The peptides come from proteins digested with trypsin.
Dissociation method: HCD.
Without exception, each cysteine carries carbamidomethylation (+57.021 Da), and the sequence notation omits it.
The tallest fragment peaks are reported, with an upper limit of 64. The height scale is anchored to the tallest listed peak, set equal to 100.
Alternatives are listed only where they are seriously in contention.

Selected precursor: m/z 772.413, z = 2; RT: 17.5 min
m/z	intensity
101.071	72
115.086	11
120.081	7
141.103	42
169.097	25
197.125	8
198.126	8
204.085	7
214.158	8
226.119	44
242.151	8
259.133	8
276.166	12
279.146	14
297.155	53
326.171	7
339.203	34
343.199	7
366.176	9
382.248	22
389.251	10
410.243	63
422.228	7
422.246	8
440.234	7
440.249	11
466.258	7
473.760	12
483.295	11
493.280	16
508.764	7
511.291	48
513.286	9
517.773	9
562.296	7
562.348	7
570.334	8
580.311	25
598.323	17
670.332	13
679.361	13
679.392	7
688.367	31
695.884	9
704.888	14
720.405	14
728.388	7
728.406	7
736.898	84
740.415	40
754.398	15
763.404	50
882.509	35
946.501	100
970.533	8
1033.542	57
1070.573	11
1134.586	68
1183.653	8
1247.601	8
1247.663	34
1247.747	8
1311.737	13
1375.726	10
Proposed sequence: APQLTSPELM[Oxidation]ALTR (high, 99%)
Modified residues: oxidation on M10; Formula: C66H114N18O22S; Calculated monoisotopic mass: 1542.8076 Da; Explained intensity: 81%; Backbone bonds with an ion: 9 of 13; Neutral mass: 1542.811 Da; Order not fixed by the main ion series: P7-E8, L9-A11, T13-R14
Fragment assignments: 946.501 y8 | 736.898 y13^2+ | 101.071 immonium Q | 1134.586 y10 | 410.243 b4 | 1033.542 y9 | 297.155 b3 | 763.404 precursor-H2O^2+ | 511.291 b5 | 226.119 internal-PQ | 141.103 a2 | 740.415 precursor-CH4SO^2+ | 882.509 y8-CH4SO | 339.203 internal-PQL | 1247.663 y11 | 688.367 y12^2+ | 169.097 b2 | 580.311 b6-H2O | 382.248 a4 | 598.323 b6 | 493.280 b5-H2O | 279.146 b3-H2O | 720.405 y6 | 679.361 y12-H2O^2+ | 1311.737 y12-CH4SO | 473.760 y8^2+ | 276.166 y2 | 440.249 internal-PQLT | 483.295 a5 | 389.251 y3 | 1375.726 y12 | 242.151 internal-QL | 728.388 y13-NH3^2+ | 343.199 internal-QLT | 508.764 y9-NH3^2+